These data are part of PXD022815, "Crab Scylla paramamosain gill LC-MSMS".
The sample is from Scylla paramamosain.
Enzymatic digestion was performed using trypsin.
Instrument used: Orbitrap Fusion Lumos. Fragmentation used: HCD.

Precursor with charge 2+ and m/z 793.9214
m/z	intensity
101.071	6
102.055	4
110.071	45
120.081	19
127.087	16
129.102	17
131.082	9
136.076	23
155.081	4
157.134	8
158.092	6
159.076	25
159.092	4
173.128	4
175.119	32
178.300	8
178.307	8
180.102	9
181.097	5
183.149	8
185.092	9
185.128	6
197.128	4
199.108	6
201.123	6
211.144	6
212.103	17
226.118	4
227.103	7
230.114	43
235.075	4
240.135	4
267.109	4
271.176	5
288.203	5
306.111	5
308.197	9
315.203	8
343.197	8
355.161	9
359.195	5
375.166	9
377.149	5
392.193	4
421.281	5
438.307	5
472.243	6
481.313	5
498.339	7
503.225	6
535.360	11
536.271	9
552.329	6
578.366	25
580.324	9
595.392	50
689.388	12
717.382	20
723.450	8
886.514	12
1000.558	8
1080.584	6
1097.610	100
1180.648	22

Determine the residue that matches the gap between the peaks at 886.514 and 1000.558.
Gap 114.044: asparagine (N), residue mass 114.043.

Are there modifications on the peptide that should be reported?
Reportable modification: yes; oxidation on M5.

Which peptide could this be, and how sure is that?
SAAIM[Oxidation]PNYQPPIIR
Confidence: near certain, 99%

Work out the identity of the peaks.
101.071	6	imm Q
102.055	4	?
110.071	45	?
120.081	19	?
127.087	16	?
129.102	17	?
131.082	9	a2
136.076	23	imm Y
155.081	4	?
157.134	8	internal AI-CO
158.092	6	y1-NH3
159.076	25	b2
159.092	4	?
173.128	4	?
175.119	32	y1
178.300	8	?
178.307	8	?
180.102	9	?
181.097	5	?
183.149	8	internal PI-CO
185.092	9	?
185.128	6	internal AI
197.128	4	?
199.108	6	?
201.123	6	?
211.144	6	internal PI
212.103	17	b3-H2O
226.118	4	internal QP
227.103	7	?
230.114	43	b3
235.075	4	?
240.135	4	?
267.109	4	?
271.176	5	y2-NH3
288.203	5	y2
306.111	5	?
308.197	9	internal PPI
315.203	8	a4
343.197	8	b4
355.161	9	?
359.195	5	?
375.166	9	internal PNY
377.149	5	?
392.193	4	?
421.281	5	internal PPII
438.307	5	?
472.243	6	?
481.313	5	y4-NH3
498.339	7	y4
503.225	6	internal PNYQ
535.360	11	?
536.271	9	?
552.329	6	?
578.366	25	y5-NH3
580.324	9	?
595.392	50	y5
689.388	12	?
717.382	20	?
723.450	8	y6
886.514	12	y7
1000.558	8	y8
1080.584	6	y9-NH3
1097.610	100	y9
1180.648	22	y10-CH4SO